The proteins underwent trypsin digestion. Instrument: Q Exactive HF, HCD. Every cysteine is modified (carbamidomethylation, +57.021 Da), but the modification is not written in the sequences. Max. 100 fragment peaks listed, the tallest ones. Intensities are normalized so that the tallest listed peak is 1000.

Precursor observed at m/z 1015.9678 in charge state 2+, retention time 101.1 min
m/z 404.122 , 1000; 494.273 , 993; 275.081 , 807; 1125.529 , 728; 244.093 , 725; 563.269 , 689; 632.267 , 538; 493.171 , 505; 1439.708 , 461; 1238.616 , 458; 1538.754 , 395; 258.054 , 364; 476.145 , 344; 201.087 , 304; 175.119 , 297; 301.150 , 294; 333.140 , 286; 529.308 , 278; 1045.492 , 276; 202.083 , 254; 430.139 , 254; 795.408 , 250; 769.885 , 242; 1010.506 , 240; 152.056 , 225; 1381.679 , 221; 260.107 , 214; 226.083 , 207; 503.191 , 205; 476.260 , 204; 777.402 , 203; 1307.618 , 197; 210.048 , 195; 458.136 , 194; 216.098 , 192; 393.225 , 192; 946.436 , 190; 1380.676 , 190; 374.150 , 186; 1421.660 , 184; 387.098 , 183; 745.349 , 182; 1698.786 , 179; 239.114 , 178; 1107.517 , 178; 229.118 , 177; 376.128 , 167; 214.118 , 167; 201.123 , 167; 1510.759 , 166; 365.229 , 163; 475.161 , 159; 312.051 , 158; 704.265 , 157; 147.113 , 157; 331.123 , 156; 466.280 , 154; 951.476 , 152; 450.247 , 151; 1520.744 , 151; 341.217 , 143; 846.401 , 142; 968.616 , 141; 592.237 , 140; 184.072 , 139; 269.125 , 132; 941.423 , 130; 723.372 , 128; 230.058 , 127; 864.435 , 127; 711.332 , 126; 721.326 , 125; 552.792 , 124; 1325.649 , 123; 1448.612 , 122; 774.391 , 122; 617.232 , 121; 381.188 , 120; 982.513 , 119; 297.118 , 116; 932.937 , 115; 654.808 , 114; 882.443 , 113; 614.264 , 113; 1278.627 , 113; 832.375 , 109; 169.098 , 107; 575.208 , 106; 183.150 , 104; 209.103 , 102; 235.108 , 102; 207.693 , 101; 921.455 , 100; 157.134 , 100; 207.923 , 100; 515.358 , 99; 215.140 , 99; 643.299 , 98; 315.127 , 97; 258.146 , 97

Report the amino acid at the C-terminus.
A (alanine).

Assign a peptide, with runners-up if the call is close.
LAAHTPGFSGADISNVCNEA [0.99]

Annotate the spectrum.
y3 333.140, y4 493.171, y5 592.237, b4 393.225, b5 494.273, b8 795.408, b9 882.443, b11 1010.506, b12 1125.529, b12++ 563.269, b13 1238.616, b14 1325.649, b15 1439.708, b16 1538.754, b16++ 769.885, b17 1698.786, y2-H2O 201.087, y3-H2O 315.127, y4-H2O 475.161, y4-NH3 476.145, y5-NH3 575.208, b5-H2O 476.260, b8-H2O 777.402, b9-H2O 864.435, b10-H2O 921.455, b12-H2O 1107.517, b16-H2O 1520.744, a2 157.134, a4 365.229, a5 466.280, a11 982.513, a16 1510.759, internal-SGA 216.098, internal-GAD 244.093, internal-SNV 301.150, internal-SGAD 331.123, internal-NVC 374.150, internal-AAHT 381.188, internal-CNE 404.122, internal-VCNE 503.191

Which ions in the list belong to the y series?
y3, y4 and y5.